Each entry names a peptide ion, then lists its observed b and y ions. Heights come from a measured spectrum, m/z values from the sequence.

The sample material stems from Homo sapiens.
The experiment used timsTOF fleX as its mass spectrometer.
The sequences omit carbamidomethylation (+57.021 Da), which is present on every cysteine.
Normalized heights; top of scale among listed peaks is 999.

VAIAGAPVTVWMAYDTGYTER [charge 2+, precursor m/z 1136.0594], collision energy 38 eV
412.255(333) b5
483.293(999) b6
841.369(966) y7
1075.469(516) y9
1392.589(633) y11

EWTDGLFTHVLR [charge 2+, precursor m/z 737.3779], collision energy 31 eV
387.271(659) y3
532.204(999) b4
625.378(531) y5
772.446(446) y6
942.552(563) y8
1158.627(489) y10

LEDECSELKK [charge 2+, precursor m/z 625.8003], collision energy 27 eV
358.161(925) b3
604.366(911) y5
647.234(999) b5
764.397(529) y6
1008.467(852) y8
1104.488(558) b9
1137.509(132) y9

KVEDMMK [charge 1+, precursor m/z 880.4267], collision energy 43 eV
409.194(567) y3
472.240(801) b4
524.221(370) y4
603.281(999) b5
653.263(592) y5
734.321(900) b6
752.332(962) y6

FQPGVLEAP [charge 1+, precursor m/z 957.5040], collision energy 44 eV
276.134(312) b2
429.234(80) y4
430.208(687) b4
528.303(107) y5
529.277(678) b5
585.324(482) y6
642.361(642) b6
682.377(999) y7
771.404(883) b7
842.441(981) b8

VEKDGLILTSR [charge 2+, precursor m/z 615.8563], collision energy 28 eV
262.151(986) y2
363.199(714) y3
472.240(389) b4
476.283(700) y4
589.367(999) y5
755.430(441) b7
759.472(726) y7
874.499(610) y8
1002.594(545) y9

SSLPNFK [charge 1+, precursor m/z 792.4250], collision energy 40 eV
385.208(86) b4
408.224(577) y3
505.277(999) y4
618.361(348) y5
646.320(188) b6

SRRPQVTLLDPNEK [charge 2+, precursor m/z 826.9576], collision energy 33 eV
400.242(364) b3
487.251(999) y4
828.446(770) y7
1051.637(229) b9
1166.664(356) b10

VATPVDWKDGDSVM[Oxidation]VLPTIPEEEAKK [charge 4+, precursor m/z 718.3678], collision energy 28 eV
415.716(646) y7(2+)
571.309(999) y10(2+)
733.373(294) y6
759.351(646) b14(2+)
808.885(579) b15(2+)
830.425(160) y7
913.953(76) b17(2+)
1141.610(176) y10
1254.694(344) y11